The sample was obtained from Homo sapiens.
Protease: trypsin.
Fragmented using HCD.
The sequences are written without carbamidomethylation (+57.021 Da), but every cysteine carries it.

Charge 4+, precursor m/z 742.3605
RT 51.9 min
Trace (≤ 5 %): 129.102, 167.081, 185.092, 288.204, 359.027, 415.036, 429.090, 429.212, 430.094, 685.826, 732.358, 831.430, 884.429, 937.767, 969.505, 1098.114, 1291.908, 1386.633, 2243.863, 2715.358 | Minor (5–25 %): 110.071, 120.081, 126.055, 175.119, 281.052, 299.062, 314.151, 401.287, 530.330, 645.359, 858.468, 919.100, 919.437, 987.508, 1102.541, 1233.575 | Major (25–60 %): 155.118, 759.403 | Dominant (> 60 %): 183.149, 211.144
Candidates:
#1 (ac)-LPPSFPGNKDELMQHMDEVNDELIR, strong
Mods: acetylation on the N-terminus
Molecular formula: C128H200N34O43S2
Theoretical neutral mass: 2965.3950 Da
Precursor mass error: +6.0 ppm
Intensity explained: 36%
Taxon: Homo sapiens
Observed mass: 2965.413 Da
Order not fixed by the main ion series: P2-Q14
Peak assignments:
- y1, 175.12
- y2, 288.20
- y3, 401.29
- y4, 530.33
- y5, 645.36
- y6, 759.40
- y7, 858.47
- y8, 987.51
- y9, 1102.54
- y10, 1233.58
- y11^2, 685.83
- y24^3, 937.77
- y8-H2O, 969.51
- int. PPSF, 429.21
- immonium H, 110.07
- immonium F, 120.08